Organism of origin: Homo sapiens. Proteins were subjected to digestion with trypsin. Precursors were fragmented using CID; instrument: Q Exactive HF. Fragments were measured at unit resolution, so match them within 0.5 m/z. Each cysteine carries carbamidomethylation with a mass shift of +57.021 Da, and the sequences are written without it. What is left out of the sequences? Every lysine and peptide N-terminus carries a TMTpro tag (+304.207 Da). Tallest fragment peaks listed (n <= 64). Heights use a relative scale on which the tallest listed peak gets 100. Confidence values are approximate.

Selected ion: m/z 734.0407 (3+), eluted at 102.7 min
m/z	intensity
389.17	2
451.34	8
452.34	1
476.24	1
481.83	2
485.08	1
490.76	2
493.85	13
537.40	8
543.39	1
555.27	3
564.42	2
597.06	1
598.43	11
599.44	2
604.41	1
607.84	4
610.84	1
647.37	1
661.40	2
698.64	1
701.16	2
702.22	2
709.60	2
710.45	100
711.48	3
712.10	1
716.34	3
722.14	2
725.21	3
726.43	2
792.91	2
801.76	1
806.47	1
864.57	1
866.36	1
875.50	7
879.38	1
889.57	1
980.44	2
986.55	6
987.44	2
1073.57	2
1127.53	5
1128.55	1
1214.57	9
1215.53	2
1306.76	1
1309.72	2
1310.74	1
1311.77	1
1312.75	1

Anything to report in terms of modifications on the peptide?
Modifications to report: none.

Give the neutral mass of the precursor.
The m/z less the proton mass (1.00728), all multiplied by 3, is 2199.100 Da.

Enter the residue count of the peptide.
13 residues long.

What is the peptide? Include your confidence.
EDSENTFSPYQFK
Confidence in the match: 0.99

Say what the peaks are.
451.34  y1
452.34  y1 iso1
493.85  y5^2+
537.40  y6^2+
555.27  b7-H2O^2+
598.43  y2
599.44  y2 iso1
607.84  b8^2+
986.55  y5
987.44  y5 iso1
1073.57  y6
1127.53  b7
1128.55  b7 iso1
1214.57  b8
1215.53  b8 iso1

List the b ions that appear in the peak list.
b7 and b8.